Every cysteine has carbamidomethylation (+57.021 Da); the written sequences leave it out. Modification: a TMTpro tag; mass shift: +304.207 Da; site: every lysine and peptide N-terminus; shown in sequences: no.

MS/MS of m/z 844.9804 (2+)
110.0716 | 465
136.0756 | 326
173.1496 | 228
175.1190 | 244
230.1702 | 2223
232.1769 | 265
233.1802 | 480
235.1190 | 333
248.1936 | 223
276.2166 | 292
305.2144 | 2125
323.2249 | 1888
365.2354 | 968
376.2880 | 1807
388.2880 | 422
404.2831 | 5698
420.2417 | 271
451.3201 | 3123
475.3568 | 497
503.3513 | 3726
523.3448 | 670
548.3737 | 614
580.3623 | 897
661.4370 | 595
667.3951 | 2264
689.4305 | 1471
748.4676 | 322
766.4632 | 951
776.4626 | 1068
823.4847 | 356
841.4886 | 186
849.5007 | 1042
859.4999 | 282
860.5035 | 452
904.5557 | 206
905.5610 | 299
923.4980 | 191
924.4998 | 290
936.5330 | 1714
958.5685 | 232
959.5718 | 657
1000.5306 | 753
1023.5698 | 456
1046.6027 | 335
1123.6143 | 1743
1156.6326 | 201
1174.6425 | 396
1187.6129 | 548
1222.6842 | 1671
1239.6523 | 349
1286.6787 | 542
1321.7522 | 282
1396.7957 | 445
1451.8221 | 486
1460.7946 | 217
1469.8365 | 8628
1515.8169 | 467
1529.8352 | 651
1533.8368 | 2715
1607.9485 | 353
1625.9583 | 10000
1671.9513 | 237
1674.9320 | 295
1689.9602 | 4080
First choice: VVWSM(ox)VSEK
Assignment confidence: confident
Monoisotopic mass: 1687.9464 Da
Intensity explained: 38%
Bond coverage: 8 of 8
Taxon: Python bivittatus
Observed mass: 1687.946 Da
Residues whose order the peaks leave open: none
Peak labels: 404.2831 = b1; 503.3513 = b2; 451.3201 = y1; 667.3951 = y3; 305.2144 = intact tag; 376.2880 = a1; 936.5330 = y6-64; 689.4305 = b3; 776.4626 = b4; 849.5007 = y5-64; 766.4632 = y4; 580.3623 = y2; 1000.5306 = y6; 661.4370 = a3; 475.3568 = a2; 1174.6425 = b8-64; 748.4676 = a4; 859.4999 = b5-64; 958.5685 = b6-64; 923.4980 = b5

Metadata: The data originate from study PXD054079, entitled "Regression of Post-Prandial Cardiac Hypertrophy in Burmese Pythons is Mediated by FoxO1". Material from Python bivittatus was analysed. Recorded for this sample: material: heart ventricle tissue; mixed: pooled feeding timepoints (TMT multiplex). Proteins were proteolysed with trypsin. Spectra were acquired on Q Exactive HF-X. These are deconvoluted peaks, so an ion of higher charge, the precursor included, can appear at its 1+ m/z.